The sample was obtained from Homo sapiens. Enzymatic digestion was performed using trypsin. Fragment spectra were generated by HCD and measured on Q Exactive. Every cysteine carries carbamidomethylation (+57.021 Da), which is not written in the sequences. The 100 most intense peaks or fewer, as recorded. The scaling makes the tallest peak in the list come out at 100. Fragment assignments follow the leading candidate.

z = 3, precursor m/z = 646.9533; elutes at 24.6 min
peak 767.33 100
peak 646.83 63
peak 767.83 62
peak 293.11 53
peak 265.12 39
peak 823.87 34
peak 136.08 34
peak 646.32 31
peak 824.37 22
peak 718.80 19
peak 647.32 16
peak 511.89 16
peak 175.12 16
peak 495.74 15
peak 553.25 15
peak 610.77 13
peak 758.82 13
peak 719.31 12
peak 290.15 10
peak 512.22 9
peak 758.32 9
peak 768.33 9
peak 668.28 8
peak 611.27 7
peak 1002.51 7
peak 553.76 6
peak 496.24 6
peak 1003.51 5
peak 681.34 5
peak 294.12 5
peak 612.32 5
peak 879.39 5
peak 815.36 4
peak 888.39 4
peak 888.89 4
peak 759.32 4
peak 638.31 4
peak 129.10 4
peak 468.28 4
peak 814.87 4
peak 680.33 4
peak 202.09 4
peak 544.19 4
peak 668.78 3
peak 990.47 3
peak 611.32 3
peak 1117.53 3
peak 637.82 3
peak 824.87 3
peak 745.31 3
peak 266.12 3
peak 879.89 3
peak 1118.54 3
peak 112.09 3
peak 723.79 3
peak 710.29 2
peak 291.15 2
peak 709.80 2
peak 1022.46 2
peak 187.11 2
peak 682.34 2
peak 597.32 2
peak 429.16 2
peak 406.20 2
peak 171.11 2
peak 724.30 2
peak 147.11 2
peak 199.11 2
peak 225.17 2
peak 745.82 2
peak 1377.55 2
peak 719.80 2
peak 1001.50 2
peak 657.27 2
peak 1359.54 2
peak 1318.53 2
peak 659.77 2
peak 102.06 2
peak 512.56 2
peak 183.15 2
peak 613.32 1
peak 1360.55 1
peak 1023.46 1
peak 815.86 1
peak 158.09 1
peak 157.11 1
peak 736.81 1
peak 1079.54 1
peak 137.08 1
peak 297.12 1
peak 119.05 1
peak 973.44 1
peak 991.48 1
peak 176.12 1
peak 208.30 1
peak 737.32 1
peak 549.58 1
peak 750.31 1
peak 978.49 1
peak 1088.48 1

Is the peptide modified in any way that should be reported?
No, nothing to report.

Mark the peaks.
767.33: y12^2, 767.83: y12^2+i, 293.11: b2, 265.12: a2, 823.87: y13^2, 136.08: immonium Y, 824.37: y13^2+i, 718.80: y11^2, 511.89: y12^3, 175.12: y1, 495.74: y7^2, 553.25: y8^2, 610.77: y9^2, 758.82: y12-NH3^2, 719.31: y11^2+i, 512.22: y12^3+i, 758.32: y12-H2O^2, 768.33: y12^2+2i, 668.28: y10^2, 611.27: y9^2+i, 553.76: y8^2+i, 496.24: y7^2+i, 294.12: b2+i, 879.39: y14-H2O^2, 815.36: y13-NH3^2, 888.39: y14^2, 888.89: y14^2+i, 759.32: y12-NH3^2+i, 468.28: y3, 814.87: y13-H2O^2, 544.19: internal-PTDDD, 668.78: y10^2+i, 990.47: y7, 824.87: y13^2+2i, 266.12: a2+i, 879.89: y14-H2O^2+i, 112.09: immonium R-NH3, 710.29: y11-NH3^2, 709.80: y11-H2O^2, 597.32: y4, 429.16: internal-PTDD, 406.20: b3, 171.11: internal-PT-CO, 199.11: internal-PT, 719.80: y11^2+2i, 1318.53: y10-NH3, 659.77: y10-NH3^2, 102.06: immonium E, 512.56: y12^3+2i, 815.86: y13-NH3^2+i, 158.09: y1-NH3, 157.11: y1-H2O, 137.08: immonium Y+i, 973.44: y7-NH3, 991.48: y7+i, 176.12: y1+i, 549.58: y13^3, 1088.48: y8-NH3

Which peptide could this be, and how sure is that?
YELPTDDDTYEEHRR 0.99